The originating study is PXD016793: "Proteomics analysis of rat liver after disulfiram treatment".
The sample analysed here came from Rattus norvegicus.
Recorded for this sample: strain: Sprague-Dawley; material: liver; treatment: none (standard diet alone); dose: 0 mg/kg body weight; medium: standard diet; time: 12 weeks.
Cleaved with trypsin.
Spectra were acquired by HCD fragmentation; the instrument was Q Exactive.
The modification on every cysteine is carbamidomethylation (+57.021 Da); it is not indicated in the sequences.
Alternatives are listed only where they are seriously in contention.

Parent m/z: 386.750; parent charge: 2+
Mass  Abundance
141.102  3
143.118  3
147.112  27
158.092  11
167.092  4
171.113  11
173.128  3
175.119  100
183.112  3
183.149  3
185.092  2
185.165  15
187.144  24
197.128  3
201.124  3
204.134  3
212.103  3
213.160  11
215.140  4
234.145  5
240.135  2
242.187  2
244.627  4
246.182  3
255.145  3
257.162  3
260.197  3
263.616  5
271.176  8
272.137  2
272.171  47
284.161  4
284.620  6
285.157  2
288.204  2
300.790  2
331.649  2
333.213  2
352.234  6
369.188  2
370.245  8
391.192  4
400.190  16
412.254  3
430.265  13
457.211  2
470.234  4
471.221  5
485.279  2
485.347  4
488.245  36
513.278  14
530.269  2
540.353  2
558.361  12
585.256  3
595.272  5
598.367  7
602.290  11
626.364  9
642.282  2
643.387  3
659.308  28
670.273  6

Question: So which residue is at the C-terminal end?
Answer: Lysine (K).

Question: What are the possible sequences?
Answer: TLKPSVK - 95%

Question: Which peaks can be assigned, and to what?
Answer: y1 at 147.112, a2 at 187.144, b2-18 at 197.128, b2 at 215.140, y2 at 246.182, y3 at 333.213, y4-18 at 412.254, y4 at 430.265, y5-18 at 540.353, y5 at 558.361

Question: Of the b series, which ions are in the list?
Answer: b2.

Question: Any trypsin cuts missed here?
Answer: Zero.